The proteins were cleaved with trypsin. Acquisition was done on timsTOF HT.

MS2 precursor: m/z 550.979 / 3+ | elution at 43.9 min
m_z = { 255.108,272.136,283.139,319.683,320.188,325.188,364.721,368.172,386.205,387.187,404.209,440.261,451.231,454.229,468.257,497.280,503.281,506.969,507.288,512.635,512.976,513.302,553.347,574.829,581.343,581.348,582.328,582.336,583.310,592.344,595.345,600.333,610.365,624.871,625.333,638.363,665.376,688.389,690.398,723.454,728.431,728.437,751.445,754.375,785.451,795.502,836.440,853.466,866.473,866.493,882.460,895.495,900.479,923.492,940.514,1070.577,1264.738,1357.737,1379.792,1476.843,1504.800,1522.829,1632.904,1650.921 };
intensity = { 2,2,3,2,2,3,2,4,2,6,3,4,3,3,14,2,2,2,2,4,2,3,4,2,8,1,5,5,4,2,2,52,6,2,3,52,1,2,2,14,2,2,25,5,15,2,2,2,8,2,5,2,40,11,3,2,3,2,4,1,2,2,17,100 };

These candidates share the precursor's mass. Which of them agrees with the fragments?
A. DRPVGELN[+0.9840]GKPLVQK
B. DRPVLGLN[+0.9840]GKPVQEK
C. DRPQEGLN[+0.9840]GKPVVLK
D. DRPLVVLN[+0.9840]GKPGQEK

B fits best.

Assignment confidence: confident, 99%
Fragment annotation: 1650.921 parent | 638.363 b6 | 600.333 y5 | 900.479 y8 | 751.445 b7 | 785.451 y7 | 468.257 b4 | 723.454 a7 | 923.492 b9 | 866.473 b8 | 581.343 b5 | 387.187 y3-NH3 | 610.365 a6 | 882.460 y8-H2O | 582.328 y5-H2O | 512.635 y14 3+ | 1379.792 y13 | 583.310 y5-NH3 | 553.347 a5 | 440.261 a4 | 1264.738 y12-H2O | 454.229 int. PVQE | 404.209 y3 | 451.231 b4-NH3 | 325.188 int. PVQ | 1504.800 b14 | 507.288 y9 2+ | 1357.737 b13-H2O | 595.345 int. PVLGLN[+0.9840] | 386.205 y3-H2O | 364.721 y6 2+ | 592.344 y11 2+ | 272.136 b2 | 503.281 y4 | 728.431 y6 | 895.495 a9 | 255.108 b2-NH3 | 574.829 b11 2+ | 690.398 y13 2+ | 688.389 b13 2+ | 319.683 b6 2+ | 1070.577 y10